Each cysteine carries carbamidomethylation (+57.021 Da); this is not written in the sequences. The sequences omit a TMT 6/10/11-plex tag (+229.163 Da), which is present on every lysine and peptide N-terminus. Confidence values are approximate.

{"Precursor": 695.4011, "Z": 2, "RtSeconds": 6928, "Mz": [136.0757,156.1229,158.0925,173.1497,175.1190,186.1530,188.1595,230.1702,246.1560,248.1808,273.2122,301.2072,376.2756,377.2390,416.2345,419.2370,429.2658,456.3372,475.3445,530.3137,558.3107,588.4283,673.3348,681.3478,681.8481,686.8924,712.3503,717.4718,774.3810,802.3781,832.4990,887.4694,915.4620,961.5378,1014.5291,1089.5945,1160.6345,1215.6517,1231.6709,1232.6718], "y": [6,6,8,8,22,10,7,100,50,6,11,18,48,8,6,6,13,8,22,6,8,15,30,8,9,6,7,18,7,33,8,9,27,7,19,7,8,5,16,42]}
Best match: AQEDELVK
Conf.: high
Modifications: only the fixed ones | Chemical formula: C55[13C]8H106N12[15N]2O20 | Precursor mass error: -2.9 ppm | Matched intensity: 63% | Backbone bonds with an ion: 7 of 7 | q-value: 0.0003 | Measured neutral mass: 1388.788 Da | Residues the ladder does not order: none
Ions assigned:
230.1702 cleaved tag
376.2756 y1
802.3781 b5
673.3348 b4
915.4620 b6
475.3445 y2
1014.5291 b7
301.2072 b1
717.4718 y4
588.4283 y3
429.2658 b2
273.2122 a1
887.4694 a6
832.4990 y5
558.3107 b3
961.5378 y6
1089.5945 y7
774.3810 a5
530.3137 a3
686.8924 precursor-NH3++

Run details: Organism of origin: Homo sapiens. Sample details: material: lung tissue; clinical group: never-smoker lung adenocarcinoma without EGFR or ALK alteration; extract: tryptic peptides, high-pH reversed-phase fraction, global proteome; fraction: 15. The sample was digested using trypsin. The instrument was Q Exactive, and the fragmentation method was HCD.